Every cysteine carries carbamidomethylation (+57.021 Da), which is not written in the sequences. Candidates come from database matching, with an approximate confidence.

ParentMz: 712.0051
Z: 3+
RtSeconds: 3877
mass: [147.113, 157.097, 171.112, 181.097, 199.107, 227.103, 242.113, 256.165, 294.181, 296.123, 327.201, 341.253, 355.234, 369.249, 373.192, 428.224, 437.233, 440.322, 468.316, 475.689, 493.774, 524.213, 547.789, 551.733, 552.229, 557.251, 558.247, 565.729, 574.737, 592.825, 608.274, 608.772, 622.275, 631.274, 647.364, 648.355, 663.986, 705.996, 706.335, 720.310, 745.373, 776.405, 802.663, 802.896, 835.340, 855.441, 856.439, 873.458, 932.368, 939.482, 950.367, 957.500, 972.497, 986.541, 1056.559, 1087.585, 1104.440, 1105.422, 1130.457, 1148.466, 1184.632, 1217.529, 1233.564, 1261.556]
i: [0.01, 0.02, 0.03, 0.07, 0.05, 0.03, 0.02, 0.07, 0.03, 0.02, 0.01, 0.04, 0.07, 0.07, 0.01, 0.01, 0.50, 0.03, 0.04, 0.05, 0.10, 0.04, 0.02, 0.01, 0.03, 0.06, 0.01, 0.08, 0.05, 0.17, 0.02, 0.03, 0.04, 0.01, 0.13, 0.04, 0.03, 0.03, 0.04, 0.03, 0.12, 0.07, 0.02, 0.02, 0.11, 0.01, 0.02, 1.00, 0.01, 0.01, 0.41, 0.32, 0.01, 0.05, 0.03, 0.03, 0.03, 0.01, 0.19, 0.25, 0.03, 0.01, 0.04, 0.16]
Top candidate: DRGPMYDDPTLPEGWTRK
Reliability: 0.99
Lower-ranked matches: nothing close
Theoretical neutral mass: 2132.9949 Da; Matched intensity: 76%; Bond coverage: 10 of 17; From protein: Methyl-CpG-binding protein 2 (MECP2, P51608); Location: 90-107; Species: Homo sapiens; Precursor neutral mass: 2132.993 Da; Order taken from the database: D1-M5, G14-R17
Annotation: y1 = 147.11; PT-CO internal = 171.11; PT-H2O internal = 181.10; PT internal = 199.11; PE internal = 227.10; y7-H2O++ = 428.22; y7++ = 437.23; b8++ = 475.69; y8++ = 493.77; b9++ = 524.21; b5 = 557.25; b10-H2O++ = 565.73; b10++ = 574.74; y10++ = 592.83; b11-H2O++ = 622.28; b11++ = 631.27; y5 = 647.36; prec-H2O+++ = 706.00; prec-NH3+++ = 706.34; b6 = 720.31; y6 = 776.41; b7 = 835.34; y7-H2O = 855.44; y7-NH3 = 856.44; y7 = 873.46; b8 = 950.37; y8 = 986.54; y9 = 1087.59; b10-H2O = 1130.46; b10 = 1148.47; y10 = 1184.63; a11 = 1233.56; b11 = 1261.56

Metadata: In terms of species, the sample is from Homo sapiens. Conditions of this sample: strain: U2OS; extract: His10-SUMO-2 conjugate purification (denaturing). Enzymatic digestion was performed using trypsin. The fragments were produced by HCD.